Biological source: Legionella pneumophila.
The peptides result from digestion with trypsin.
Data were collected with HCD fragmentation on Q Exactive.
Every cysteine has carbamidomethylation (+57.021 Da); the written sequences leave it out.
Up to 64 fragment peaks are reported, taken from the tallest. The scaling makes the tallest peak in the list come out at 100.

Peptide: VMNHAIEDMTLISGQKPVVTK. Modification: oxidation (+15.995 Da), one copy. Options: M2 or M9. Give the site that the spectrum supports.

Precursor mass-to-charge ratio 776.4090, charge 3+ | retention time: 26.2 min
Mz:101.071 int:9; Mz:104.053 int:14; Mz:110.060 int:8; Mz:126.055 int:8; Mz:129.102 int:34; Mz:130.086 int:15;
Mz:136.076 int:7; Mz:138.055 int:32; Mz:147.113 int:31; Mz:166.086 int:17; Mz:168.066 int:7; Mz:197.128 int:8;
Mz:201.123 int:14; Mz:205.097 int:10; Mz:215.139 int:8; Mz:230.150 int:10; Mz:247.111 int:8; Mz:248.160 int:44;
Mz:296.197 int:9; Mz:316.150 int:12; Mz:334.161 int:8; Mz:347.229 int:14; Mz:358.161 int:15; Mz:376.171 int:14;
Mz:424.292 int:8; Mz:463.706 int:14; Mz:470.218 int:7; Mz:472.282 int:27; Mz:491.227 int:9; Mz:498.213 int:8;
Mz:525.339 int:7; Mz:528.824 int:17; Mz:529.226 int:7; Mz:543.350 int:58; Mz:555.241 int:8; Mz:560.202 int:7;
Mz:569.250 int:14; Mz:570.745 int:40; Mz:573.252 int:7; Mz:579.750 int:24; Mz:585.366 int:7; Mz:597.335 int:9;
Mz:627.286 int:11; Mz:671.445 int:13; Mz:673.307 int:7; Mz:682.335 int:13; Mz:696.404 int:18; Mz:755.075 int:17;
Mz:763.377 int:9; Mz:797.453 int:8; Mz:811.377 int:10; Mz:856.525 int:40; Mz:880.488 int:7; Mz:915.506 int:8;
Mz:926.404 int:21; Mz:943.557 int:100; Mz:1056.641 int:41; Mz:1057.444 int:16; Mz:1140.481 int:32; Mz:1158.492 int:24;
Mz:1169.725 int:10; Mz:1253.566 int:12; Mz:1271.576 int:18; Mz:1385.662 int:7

Modification at M2 explains b(8)^2+ at 463.706, b(5) at 569.250 and b(8) at 926.404; modification at M9 does not. The modification is on M2: VM[Oxidation]NHAIEDMTLISGQKPVVTK.

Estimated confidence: firm, 99%
Peak annotations: 147.113: y(1), 248.160: y(2), 347.229: y(3), 543.350: y(5), 671.445: y(6), 856.525: y(8), 943.557: y(9), 472.282: y(9)^2+, 1056.641: y(10), 528.824: y(10)^2+, 1169.725: y(11), 585.366: y(11)^2+, 915.506: y(17)^2+, 247.111: b(2), 498.213: b(4), 569.250: b(5), 682.335: b(6), 811.377: b(7), 926.404: b(8), 463.706: b(8)^2+, 1057.444: b(9), 529.226: b(9)^2+, 1158.492: b(10), 579.750: b(10)^2+, 1271.576: b(11), 129.102: y(1)-H2O, 130.086: y(1)-NH3, 230.150: y(2)-H2O, 215.139: y(4)-NH3^2+, 525.339: y(5)-H2O, 1140.481: b(10)-H2O, 570.745: b(10)-H2O^2+, 1253.566: b(11)-H2O, 627.286: b(11)-H2O^2+, 470.218: a(4), 755.075: precursor-CH4SO^3+, 197.128: internal PV, 201.123: internal IS, 296.197: internal PVV, 358.161: internal IED, 424.292: internal KPVV, 101.071: imm. Q, 104.053: imm. M